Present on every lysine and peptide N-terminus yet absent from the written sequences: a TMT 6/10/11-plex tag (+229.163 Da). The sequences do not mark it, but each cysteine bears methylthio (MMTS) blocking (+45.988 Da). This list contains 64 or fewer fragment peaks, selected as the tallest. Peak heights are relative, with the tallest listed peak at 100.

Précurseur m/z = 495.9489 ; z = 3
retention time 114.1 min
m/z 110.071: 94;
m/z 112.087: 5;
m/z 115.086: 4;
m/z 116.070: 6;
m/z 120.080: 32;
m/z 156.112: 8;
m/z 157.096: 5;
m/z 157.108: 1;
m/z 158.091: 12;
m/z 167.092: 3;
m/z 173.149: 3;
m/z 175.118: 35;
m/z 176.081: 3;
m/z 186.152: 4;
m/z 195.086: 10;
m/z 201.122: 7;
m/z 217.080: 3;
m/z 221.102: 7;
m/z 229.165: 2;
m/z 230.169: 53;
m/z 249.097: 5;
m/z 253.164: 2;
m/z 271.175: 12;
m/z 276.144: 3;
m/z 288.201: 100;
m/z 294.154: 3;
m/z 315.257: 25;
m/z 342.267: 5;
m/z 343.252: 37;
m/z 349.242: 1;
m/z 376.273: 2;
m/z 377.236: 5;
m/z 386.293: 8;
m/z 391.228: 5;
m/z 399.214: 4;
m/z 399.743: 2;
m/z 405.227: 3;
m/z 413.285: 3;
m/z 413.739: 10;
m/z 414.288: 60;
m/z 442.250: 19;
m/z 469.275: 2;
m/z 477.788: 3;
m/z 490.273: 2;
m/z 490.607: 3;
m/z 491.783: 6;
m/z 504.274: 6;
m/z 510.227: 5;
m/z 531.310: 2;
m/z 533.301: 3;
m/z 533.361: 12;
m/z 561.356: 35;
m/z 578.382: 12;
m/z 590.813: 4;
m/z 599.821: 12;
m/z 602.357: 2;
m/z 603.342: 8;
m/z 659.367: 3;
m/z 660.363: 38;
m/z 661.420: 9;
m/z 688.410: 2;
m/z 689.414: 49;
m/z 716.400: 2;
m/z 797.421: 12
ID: IAFQHGVTDLR
Reliability: 99%
Mass error: -3.6 ppm
Explained intensity: 88%
Cleavages seen: 9 of 10
Neutral mass: 1484.825 Da
Residues whose order the peaks leave open: T8-D9
Fragment ions:
175.12 y1 +R
288.20 y2 +L
504.27 y4 +TD
603.34 y5 +V
660.36 y6 +G
797.42 y7 +H
399.21 y7 2+
343.25 b1 +I
414.29 b2 +A
561.36 b3 +F
689.41 b4 +Q
413.74 b5 2+ +H
442.25 b6 2+ +G
491.78 b7 2+ +V
599.82 b9 2+ +TD
157.11 y1-H2O
158.09 y1-NH3
271.18 y2-NH3
405.23 b5-NH3 2+
533.30 b8-H2O 2+
590.81 b9-H2O 2+
315.26 a1
386.29 a2
533.36 a3
661.42 a4
490.27 parent-NH3 3+
157.10 int. GV
167.09 int. HG-CO
195.09 int. HG
201.12 int. VT
217.08 int. TD
294.15 int. HGV
110.07 immonium H
112.09 immonium R-NH3
120.08 immonium F
230.17 whole tag
490.61 parent-NH3 3+ M+1

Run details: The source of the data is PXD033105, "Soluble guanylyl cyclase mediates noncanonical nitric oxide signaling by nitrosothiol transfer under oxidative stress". Organisms in this study: Mus musculus and Rattus norvegicus. The proteins had been digested by trypsin. The experiment used Q Exactive HF as its mass spectrometer.